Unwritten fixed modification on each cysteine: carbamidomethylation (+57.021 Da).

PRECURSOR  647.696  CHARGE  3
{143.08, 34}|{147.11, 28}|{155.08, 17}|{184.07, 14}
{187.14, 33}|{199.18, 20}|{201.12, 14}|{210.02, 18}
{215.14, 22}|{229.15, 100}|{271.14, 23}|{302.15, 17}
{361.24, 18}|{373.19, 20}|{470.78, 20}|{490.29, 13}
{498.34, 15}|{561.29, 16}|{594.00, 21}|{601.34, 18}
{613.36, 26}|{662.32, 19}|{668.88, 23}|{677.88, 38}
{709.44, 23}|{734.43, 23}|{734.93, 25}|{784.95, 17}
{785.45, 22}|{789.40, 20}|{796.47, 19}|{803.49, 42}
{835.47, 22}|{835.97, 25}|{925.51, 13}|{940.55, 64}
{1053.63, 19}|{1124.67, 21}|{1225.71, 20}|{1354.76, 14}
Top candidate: AAQTTIETAIHSLIETLK with an M+1 precursor, probability 90%
Chemical formula: C85H146N22O29
Share of listed intensity explained: 62%
Taxon: Homo sapiens
Precursor neutral mass: 1940.066 Da (M+1 peak)
Ion assignments:
{143.08, 34} <b2>|{147.11, 28} <y1>|{155.08, 17} <unknown>|{184.07, 14} <unknown>
{187.14, 33} <int TI-CO>|{199.18, 20} <unknown>|{201.12, 14} <int SL>|{210.02, 18} <unknown>
{215.14, 22} <int TI>|{229.15, 100} <unknown>|{271.14, 23} <b3>|{302.15, 17} <unknown>
{361.24, 18} <y3>|{373.19, 20} <unknown>|{470.78, 20} <y8²⁺>|{490.29, 13} <y4>
{498.34, 15} <unknown>|{561.29, 16} <unknown>|{594.00, 21} <unknown>|{601.34, 18} <unknown>
{613.36, 26} <y11²⁺>|{662.32, 19} <unknown>|{668.88, 23} <y12-H2O²⁺>|{677.88, 38} <y12²⁺>
{709.44, 23} <unknown>|{734.43, 23} <y13²⁺>|{734.93, 25} <y13²⁺+i>|{784.95, 17} <y14²⁺>
{785.45, 22} <y14²⁺+i>|{789.40, 20} <unknown>|{796.47, 19} <unknown>|{803.49, 42} <y7>
{835.47, 22} <y15²⁺>|{835.97, 25} <y15²⁺+i>|{925.51, 13} <unknown>|{940.55, 64} <y8>
{1053.63, 19} <y9>|{1124.67, 21} <y10>|{1225.71, 20} <y11>|{1354.76, 14} <y12>

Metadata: Organism of origin: Homo sapiens. Experimental condition: material: lung tissue; clinical group: adjacent non-malignant lung tissue; method: nanoLC-MS/MS, Q Exactive Plus, data-dependent, label-free. Proteolytic enzyme: trypsin. Fragmentation technique: HCD.